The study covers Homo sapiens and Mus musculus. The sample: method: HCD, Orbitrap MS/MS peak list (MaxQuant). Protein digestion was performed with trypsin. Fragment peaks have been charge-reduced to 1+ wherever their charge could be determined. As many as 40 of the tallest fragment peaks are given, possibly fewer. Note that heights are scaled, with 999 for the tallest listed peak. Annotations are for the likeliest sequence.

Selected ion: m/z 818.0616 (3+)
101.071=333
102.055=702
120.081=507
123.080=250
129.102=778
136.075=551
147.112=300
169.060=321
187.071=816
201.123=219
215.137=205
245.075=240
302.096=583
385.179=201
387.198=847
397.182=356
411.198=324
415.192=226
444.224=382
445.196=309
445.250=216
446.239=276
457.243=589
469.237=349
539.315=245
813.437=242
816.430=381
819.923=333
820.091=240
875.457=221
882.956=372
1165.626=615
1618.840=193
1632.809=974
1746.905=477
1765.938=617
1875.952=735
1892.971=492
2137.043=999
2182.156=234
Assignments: 101.071 -> immonium Q, 102.055 -> a1, 129.102 -> y1-H2O, 136.075 -> immonium Y, 147.112 -> y1, 169.060 -> b2-H2O, 187.071 -> b2, 302.096 -> int(GED), 539.315 -> y4, 882.956 -> y15++, 1165.626 -> y10, 1618.840 -> y14-H2O, 1746.905 -> y15-H2O, 1875.952 -> y16-NH3, 1892.971 -> y16, 2137.043 -> y18
Peptide matches: {"(ac)-SGEDEQQEQTIAEDLVVTKYK": "90%"}
Modifications: acetylation on the N-terminus
Formula: C104H166N26O42
Mass error: -0.9 ppm
Bond coverage: 7 of 20
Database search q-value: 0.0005
Neutral mass: 2451.163 Da
Order not shown by the fragments: S1-G2, D4-E5, Q7-I11, A12-V17, T18-Y20